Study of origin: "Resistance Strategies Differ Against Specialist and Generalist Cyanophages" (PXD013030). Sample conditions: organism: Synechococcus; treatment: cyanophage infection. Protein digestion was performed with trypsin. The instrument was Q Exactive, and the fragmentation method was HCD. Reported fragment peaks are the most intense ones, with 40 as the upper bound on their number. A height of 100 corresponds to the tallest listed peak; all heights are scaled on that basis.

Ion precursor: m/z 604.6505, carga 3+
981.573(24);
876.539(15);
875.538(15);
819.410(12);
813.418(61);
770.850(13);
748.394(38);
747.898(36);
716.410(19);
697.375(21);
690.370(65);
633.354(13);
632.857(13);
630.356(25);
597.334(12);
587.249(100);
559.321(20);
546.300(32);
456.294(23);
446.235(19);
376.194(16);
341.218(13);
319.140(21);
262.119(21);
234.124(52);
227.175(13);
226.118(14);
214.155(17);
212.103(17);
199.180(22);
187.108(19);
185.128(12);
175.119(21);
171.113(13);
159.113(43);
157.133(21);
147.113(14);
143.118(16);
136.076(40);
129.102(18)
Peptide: not identified